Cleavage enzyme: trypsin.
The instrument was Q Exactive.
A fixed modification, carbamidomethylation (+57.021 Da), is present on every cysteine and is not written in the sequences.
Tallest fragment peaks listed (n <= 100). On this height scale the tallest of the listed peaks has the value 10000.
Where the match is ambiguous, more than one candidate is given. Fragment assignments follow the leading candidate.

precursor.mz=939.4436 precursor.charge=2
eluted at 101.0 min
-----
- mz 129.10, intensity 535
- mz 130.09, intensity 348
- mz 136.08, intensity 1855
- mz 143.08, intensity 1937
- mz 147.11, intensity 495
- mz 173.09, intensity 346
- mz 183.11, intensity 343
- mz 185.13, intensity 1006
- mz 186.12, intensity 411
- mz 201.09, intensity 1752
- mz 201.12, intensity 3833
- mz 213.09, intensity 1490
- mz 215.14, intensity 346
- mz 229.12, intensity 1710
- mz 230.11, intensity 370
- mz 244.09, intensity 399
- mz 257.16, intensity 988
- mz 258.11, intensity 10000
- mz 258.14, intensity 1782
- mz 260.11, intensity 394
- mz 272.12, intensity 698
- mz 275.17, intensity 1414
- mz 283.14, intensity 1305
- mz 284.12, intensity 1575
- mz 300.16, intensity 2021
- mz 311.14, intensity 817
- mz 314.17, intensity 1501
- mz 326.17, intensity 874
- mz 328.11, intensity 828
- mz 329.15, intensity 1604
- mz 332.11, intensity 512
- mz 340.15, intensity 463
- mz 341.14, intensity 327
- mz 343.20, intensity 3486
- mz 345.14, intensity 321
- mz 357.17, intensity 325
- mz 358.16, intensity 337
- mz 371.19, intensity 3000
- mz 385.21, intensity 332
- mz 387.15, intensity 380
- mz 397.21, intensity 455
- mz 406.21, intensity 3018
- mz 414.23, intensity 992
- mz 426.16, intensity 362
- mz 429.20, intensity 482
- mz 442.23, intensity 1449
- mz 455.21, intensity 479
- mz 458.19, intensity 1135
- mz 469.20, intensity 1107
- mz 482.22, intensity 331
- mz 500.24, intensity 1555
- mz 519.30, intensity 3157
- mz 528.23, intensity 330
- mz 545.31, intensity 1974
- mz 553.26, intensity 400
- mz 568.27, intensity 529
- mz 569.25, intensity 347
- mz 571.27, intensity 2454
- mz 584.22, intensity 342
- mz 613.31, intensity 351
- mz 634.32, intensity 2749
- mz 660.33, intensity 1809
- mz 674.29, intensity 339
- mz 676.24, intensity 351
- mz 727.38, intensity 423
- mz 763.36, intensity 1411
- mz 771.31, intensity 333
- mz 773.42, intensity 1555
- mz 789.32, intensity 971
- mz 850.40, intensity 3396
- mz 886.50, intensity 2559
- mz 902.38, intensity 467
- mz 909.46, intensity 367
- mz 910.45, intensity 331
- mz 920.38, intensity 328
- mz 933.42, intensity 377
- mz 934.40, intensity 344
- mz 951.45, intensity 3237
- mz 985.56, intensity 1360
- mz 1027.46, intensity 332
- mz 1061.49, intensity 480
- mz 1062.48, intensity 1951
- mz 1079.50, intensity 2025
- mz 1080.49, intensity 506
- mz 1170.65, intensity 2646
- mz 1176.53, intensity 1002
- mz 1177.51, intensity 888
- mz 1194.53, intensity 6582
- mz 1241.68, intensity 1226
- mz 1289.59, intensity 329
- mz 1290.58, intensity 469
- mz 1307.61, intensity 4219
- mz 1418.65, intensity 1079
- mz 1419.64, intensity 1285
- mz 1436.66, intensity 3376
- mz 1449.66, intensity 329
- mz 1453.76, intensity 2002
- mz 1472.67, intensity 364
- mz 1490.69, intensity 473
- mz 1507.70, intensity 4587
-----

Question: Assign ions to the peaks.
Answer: 147.11 y1 +K | 275.17 y2 +Q | 406.21 y3 +M | 519.30 y4 +L | 634.32 y5 +D | 763.36 y6 +E | 850.40 y7 +S | 951.45 y8 +T | 1079.50 y9 +Q | 1194.53 y10 +D | 1307.61 y11 +L | 1436.66 y12 +E | 1507.70 y13 +A | 143.08 b2 +AA | 258.11 b3 +D | 371.19 b4 +I | 442.23 b5 +A | 571.27 b6 +E | 1472.67 b14 | 129.10 y1-H2O | 130.09 y1-NH3 | 257.16 y2-H2O | 258.14 y2-NH3 | 933.42 y8-H2O | 1061.49 y9-H2O | 1062.48 y9-NH3 | 1176.53 y10-H2O | 1177.51 y10-NH3 | 1289.59 y11-H2O | 1290.58 y11-NH3 | 1418.65 y12-H2O | 1419.64 y12-NH3 | 1490.69 y13-NH3 | 553.26 b6-H2O | 230.11 a3 | 343.20 a4 | 414.23 a5 | 173.09 internal AE-CO | 185.13 internal IA | 201.09 internal AE | 201.12 internal DI-CO | 229.12 internal DI | 244.09 internal DQ | 260.11 internal MQ | 300.16 internal ADI | 314.17 internal IAE | 332.11 internal SED | 345.14 internal DQT | 357.17 internal LDQ | 429.20 internal DIAE

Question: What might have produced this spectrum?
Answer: AADIAELDQTSEDLMQK
Match confidence: firm

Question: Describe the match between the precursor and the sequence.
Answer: From the calculated m/z, 939.4435, an error of +0.1 ppm follows.